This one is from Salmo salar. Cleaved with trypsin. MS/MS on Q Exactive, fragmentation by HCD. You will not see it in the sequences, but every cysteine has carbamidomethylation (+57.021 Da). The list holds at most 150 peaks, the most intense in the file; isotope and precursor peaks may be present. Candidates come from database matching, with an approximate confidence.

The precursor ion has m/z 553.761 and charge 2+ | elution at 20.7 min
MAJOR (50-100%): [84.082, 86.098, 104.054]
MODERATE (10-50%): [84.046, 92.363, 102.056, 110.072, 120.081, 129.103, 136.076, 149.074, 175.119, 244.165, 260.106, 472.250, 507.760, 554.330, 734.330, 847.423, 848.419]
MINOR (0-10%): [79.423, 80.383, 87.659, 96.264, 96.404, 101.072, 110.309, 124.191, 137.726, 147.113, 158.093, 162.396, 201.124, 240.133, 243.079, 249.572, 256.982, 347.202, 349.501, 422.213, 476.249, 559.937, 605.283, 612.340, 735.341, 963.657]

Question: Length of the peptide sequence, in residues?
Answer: Length: 9 residues.

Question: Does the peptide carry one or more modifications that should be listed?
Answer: None.

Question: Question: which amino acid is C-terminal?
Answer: Arginine (R).

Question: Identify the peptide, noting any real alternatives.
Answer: MQLEEEATR
Certainty: 99%

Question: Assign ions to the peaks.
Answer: 175.119 [y1] | 347.202 [y3] | 476.249 [y4] | 605.283 [y5] | 734.330 [y6] | 847.423 [y7] | 260.106 [b2] | 158.093 [y1-NH3] | 243.079 [b2-NH3] | 84.046 [E-H2O immonium] | 86.098 [L/I immonium] | 101.072 [Q immonium] | 102.056 [E immonium] | 104.054 [M immonium] | 848.419 [y7 M+1]

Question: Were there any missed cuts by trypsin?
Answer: None present.

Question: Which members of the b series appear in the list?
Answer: b2.

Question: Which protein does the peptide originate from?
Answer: Desmoplakin isoform X1 (dspa, A0A1S3LXV6), residues 1208 to 1216 (not unique: other genes encoding it, 1).